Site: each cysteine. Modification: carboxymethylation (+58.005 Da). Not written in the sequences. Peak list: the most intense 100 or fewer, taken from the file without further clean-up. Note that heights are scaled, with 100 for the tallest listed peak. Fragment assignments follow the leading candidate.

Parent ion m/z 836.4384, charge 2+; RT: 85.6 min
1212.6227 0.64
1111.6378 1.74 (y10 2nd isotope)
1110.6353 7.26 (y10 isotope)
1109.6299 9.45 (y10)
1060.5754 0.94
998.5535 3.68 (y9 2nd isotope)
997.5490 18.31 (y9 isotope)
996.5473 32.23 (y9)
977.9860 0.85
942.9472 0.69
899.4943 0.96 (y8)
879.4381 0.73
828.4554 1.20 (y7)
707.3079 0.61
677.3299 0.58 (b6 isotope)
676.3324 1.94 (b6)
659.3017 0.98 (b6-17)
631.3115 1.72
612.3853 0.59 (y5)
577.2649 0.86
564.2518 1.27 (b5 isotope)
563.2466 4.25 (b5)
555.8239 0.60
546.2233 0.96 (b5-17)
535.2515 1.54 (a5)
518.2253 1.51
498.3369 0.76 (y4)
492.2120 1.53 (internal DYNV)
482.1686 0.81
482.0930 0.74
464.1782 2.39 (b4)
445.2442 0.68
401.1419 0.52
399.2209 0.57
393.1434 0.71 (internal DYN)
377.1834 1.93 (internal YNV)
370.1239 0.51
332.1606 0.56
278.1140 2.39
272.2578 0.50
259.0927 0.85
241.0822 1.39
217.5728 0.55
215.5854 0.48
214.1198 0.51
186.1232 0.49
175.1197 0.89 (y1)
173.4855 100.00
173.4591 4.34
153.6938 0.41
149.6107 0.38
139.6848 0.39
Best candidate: ADYNVLPASENPLLR (90%)
Mods: none
Backbone bonds with an ion: 8 of 14
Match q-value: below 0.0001
Stretches of unproven order: A1-N4, S9-E10, P12-L14

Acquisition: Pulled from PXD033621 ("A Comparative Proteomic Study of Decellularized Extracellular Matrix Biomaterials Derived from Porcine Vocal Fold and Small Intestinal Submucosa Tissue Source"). Origin (species): Sus scrofa. Experimental condition: material: vocal fold; treatment: native (not decellularized). Protease used: trypsin. Mass spectrometer used: Orbitrap Fusion.